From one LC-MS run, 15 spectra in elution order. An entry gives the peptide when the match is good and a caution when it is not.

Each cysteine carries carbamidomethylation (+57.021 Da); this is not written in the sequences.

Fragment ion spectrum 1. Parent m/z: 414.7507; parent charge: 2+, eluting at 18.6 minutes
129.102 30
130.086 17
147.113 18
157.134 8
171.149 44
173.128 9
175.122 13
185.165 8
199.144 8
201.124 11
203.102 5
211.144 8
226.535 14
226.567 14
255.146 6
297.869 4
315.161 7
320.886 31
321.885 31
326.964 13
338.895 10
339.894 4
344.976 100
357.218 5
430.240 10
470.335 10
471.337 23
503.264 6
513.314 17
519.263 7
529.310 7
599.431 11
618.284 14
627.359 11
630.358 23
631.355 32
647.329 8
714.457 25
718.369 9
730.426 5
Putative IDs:
  VVTVASPR: 0.75
Ion assignments: 175.12 (y1) | 430.24 (y4) | 529.31 (y5) | 630.36 (y6) | 199.14 (b2) | 255.15 (y2-NH3) | 171.15 (a2)

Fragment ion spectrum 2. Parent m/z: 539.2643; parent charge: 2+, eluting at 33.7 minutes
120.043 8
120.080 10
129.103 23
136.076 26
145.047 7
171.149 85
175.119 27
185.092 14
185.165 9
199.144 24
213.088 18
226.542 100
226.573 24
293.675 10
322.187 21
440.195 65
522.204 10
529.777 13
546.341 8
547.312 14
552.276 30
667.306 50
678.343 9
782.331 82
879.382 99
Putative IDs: no reliable match

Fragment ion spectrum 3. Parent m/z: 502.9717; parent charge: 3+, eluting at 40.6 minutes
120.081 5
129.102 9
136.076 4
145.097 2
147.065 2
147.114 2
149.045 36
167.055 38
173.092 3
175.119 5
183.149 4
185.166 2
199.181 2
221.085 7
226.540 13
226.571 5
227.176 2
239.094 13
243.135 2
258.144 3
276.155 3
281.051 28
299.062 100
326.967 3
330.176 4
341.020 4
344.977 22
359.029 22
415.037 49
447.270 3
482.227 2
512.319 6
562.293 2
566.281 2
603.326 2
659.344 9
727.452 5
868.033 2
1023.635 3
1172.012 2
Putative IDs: none found

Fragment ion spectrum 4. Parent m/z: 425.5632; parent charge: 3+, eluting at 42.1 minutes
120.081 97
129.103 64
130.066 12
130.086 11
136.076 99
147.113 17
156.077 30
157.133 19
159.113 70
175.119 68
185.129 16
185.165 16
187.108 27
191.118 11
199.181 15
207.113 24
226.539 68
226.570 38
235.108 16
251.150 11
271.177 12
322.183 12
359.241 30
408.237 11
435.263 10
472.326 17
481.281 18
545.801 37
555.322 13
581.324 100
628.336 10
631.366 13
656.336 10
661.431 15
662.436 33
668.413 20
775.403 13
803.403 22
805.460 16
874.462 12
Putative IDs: no confident match

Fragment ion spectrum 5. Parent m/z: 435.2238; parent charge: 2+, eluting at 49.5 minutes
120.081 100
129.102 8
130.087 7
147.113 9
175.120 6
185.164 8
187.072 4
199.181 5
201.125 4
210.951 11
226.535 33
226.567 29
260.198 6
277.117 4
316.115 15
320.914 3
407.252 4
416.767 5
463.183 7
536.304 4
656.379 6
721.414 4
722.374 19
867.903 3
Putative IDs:
  FGEEFIK: 0.90
Ion assignments: 147.11 (y1) | 260.20 (y2) | 536.30 (y4) | 722.37 (y6) | 463.18 (b4) | 129.10 (y1-H2O) | 130.09 (y1-NH3) | 187.07 (internal-GE) | 277.12 (internal-EF) | 316.12 (internal-GEE) | 120.08 (Imm-F)

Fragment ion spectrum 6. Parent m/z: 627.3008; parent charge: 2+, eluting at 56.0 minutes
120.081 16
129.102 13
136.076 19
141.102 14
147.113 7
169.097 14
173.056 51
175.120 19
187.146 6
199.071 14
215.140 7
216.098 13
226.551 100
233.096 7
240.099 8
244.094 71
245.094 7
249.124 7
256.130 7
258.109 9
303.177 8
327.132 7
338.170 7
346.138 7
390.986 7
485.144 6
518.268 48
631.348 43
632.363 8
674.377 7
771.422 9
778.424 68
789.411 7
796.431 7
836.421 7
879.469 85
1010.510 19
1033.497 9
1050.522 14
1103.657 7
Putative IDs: no confident match

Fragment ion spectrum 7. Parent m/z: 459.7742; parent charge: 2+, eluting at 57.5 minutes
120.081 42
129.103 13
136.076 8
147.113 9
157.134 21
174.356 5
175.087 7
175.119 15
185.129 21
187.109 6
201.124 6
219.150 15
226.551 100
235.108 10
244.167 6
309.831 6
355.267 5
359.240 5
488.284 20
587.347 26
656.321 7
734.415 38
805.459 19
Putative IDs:
  LAFVEAIR: 0.95
Ion assignments: 175.12 (y1) | 359.24 (y3) | 488.28 (y4) | 587.35 (y5) | 734.42 (y6) | 805.46 (y7) | 185.13 (b2) | 157.13 (a2) | 120.08 (Imm-F)

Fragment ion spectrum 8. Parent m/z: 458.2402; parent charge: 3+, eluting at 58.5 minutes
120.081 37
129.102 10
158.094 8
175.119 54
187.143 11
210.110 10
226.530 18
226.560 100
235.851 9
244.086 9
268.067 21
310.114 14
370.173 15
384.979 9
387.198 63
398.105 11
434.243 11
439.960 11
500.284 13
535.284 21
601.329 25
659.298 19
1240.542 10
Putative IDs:
  MSHVGFLTLPDR: 0.90
Ion assignments: 175.12 (y1) | 387.20 (y3) | 500.28 (y4) | 601.33 (y5) | 659.30 (b6) | 158.09 (y1-NH3) | 370.17 (y3-NH3) | 120.08 (Imm-F)

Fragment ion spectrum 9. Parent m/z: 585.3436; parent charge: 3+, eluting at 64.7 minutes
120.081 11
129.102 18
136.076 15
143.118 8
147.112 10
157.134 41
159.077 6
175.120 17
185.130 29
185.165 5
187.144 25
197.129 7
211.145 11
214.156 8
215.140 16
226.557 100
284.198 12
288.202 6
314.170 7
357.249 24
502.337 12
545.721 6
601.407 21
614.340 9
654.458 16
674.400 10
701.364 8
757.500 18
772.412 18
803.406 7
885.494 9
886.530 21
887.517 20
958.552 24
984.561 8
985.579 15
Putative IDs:
  QIVKDNGLEGVVTIIR: 0.90
Ion assignments: 175.12 (y1) | 288.20 (y2) | 502.34 (y4) | 601.41 (y5) | 757.50 (y7) | 886.53 (y8) | 214.16 (a2)
Probable second peptide in the scan: AIVIASPGWVR, charge 2, m/z 584.85; its peaks: 185.13 (b2) | 284.20 (b3) | 614.34 (y5) | 772.41 (y7) | 885.49 (y8) | 984.56 (y9)

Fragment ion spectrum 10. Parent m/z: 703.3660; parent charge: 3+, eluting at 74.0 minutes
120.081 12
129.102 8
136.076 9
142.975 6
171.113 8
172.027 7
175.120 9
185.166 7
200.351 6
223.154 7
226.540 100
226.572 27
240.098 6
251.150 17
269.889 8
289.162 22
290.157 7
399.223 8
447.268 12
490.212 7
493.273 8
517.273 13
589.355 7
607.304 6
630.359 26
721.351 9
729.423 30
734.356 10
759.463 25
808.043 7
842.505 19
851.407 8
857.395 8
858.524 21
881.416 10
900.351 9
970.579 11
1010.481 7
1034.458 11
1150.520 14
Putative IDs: not identified

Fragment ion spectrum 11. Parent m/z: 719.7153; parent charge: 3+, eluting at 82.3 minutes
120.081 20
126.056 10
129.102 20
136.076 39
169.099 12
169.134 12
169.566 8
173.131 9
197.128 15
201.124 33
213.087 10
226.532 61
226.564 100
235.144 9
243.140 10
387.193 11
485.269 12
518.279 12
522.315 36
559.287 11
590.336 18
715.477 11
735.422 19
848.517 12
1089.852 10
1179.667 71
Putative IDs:
  EVSGLETYVPAYLNVPHLR: 0.60
Ion assignments: 522.32 (y4) | 735.42 (y6) | 848.52 (y7) | 1179.67 (y10) | 590.34 (y10++) | 201.12 (a2) | 559.29 (internal-PAYLN) | 136.08 (Imm-Y)

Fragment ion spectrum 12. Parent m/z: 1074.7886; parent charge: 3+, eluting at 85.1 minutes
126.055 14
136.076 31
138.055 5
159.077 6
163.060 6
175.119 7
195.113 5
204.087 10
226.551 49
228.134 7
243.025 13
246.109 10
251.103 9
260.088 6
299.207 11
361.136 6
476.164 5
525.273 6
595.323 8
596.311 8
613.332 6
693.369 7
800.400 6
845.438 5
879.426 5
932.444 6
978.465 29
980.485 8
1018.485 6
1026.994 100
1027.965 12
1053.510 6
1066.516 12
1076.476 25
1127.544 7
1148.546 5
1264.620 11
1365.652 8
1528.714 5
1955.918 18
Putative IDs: unknown

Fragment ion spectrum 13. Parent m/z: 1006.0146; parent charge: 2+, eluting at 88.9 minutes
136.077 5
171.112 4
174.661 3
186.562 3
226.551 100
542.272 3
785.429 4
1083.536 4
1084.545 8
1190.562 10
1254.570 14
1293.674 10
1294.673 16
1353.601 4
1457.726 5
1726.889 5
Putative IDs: unknown

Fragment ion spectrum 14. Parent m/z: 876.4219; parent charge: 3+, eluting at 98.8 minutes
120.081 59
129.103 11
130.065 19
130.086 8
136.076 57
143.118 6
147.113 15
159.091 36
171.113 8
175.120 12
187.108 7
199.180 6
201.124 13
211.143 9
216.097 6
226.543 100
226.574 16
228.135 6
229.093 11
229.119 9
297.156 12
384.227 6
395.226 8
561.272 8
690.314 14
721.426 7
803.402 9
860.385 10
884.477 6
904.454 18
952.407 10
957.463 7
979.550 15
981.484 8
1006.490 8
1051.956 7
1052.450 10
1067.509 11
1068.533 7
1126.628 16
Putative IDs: unassigned

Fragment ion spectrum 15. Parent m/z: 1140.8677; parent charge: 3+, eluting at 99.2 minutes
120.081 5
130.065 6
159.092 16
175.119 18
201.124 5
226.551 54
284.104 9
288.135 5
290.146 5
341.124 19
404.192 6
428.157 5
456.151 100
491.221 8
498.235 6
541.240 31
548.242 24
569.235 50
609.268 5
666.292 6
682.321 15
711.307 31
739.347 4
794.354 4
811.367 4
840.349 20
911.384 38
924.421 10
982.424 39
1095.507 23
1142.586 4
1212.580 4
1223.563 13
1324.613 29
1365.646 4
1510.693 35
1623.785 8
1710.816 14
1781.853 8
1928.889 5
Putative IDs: unassigned

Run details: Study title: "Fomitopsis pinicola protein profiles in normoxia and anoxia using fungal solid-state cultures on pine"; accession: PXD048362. Species of origin: Fomitopsis pinicola. The digest was prepared with trypsin. Instrument used: Orbitrap Exploris 480.